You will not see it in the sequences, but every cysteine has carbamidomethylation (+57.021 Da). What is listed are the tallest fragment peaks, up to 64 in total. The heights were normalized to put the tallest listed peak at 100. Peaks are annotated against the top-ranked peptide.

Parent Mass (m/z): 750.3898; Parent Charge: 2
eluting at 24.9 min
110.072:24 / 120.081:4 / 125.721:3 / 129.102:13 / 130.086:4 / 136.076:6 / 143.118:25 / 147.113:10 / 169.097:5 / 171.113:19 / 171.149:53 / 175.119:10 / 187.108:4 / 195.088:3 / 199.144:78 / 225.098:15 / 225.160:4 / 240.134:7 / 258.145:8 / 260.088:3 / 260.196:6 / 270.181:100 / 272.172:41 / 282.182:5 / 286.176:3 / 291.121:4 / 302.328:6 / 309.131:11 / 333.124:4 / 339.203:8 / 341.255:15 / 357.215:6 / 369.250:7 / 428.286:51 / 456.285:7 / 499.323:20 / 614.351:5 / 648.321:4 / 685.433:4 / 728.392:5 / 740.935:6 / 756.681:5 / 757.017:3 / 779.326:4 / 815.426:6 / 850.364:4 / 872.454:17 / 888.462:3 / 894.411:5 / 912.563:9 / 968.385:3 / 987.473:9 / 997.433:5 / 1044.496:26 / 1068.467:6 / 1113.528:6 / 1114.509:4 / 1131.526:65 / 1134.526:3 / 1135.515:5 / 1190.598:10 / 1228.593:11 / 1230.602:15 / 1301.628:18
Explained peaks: 129.102 [y1-H2O], 130.086 [y1-NH3], 143.118 [int VA-CO], 147.113 [y1], 169.097 [int AP], 171.113 [int VA], 171.149 [a2], 187.108 [int VS], 199.144 [b2], 240.134 [int APA], 258.145 [int AVS], 260.088 [int SGD], 260.196 [y2], 270.181 [b3], 282.182 [int PAL], 341.255 [a4], 357.215 [int VAVS], 369.250 [b4], 428.286 [y4], 456.285 [b5], 499.323 [y5], 614.351 [y6], 728.392 [y7], 815.426 [y8], 872.454 [y9], 987.473 [y10], 1044.496 [y11], 1114.509 [y12-NH3], 1131.526 [y12], 1230.602 [y13], 1301.628 [y14]
Top candidate: VVAVSGDGSNDAPALK - 0.99
Molecular formula: C63H106N18O24; Error: +1.5 ppm; Explained intensity: 72%; Bonds covered: 13 of 15; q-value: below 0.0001; From protein: Sodium or proton/potassium antiporter/ ATPase alpha subunit/ potassium-transporting ATPase alpha chain 1 (QR46_2549, A0A132NTT3); Order not fixed by the main ion series: P13-A14

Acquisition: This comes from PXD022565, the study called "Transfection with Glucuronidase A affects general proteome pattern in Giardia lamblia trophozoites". Taxon: Giardia duodenalis assemblage B. Trophozoite pellets lysed in 8 M urea, reduced, alkylated, acetone precipitated, trypsin digested; 500 ng injected in triplicate on EASY-nLC 1000 C18 60 min gradient, Q Exactive HF, top-15 data-dependent acquisition. Sample conditions: strain: WBC6; material: trophozoites; genotype: wild type (untransfected); medium: modified TYI-S-33. Enzymatic digestion was performed using trypsin. Setup: Q Exactive HF, HCD.